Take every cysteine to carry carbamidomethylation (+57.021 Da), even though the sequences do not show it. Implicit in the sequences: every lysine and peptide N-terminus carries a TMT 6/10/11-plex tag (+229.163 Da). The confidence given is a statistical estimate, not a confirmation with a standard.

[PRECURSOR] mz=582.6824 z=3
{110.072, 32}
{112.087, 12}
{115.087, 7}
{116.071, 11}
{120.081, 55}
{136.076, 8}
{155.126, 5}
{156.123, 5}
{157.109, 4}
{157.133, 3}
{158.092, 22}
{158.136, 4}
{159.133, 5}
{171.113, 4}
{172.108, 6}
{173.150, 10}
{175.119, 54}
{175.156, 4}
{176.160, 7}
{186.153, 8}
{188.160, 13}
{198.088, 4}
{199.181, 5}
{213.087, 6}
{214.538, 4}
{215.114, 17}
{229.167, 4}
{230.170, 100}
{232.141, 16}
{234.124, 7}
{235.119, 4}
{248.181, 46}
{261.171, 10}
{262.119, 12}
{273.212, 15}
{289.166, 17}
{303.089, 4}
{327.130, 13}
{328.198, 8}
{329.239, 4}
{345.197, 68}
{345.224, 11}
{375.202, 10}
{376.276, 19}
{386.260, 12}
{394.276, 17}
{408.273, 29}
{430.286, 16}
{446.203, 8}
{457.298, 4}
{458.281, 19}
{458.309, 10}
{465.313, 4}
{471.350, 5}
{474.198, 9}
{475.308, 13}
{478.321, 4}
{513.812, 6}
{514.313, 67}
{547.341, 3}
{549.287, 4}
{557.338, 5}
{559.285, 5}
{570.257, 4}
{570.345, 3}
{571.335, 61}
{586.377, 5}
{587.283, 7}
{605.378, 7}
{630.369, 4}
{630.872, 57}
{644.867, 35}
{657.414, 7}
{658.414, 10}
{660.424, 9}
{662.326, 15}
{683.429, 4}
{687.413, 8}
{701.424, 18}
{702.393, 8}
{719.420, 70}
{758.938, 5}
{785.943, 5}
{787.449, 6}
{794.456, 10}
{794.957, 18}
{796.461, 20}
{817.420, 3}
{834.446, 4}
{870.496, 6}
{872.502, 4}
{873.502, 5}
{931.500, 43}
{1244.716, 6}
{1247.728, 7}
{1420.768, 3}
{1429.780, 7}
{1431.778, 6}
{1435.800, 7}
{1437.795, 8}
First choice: DIKPDNFLIGR
Assignment confidence: 99%
Monoisotopic mass: 1745.0241 Da
Precursor error: +0.7 ppm
Intensity explained: 57%
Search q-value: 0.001
Species: Plasmodium falciparum
Measured neutral mass: 1745.025 Da
Order taken from the database: none
Peak annotations: y1 175.119; y2 232.141; y3 345.224; y4 458.309; y5 605.378; y6 719.420; y7 834.446; y8 931.500; b1 345.197; b2 458.281; b3++ 408.273; b5++ 514.313; b6++ 571.335; b7++ 644.867; y1-H2O 157.109; y1-NH3 158.092; y2-NH3 215.114; y3-NH3 328.198; y6-NH3 702.393; y7-NH3 817.420; a2 430.286; int IG 171.113; int PD 213.087; int NF-CO 234.124; int NF 262.119; int PDN 327.130; int NFL 375.202; int IK 471.350; int PDNF 474.198; int KPD 570.345; int PDNFL 587.283; int IKPD 683.429; Imm-R-NH3 112.087; Imm-F 120.081; intact tag 230.170

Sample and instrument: Organism of origin: Plasmodium falciparum. Conditions of this sample: run type: fraction series; material: live cells; treatment: SC83288 dose series and vehicle (DMSO); thermal challenge temperature: 37 °C; TMT channels: 10-point SC83288 concentration range and DMSO; fraction: 8. Digest: trypsin. Acquired on Q Exactive with HCD.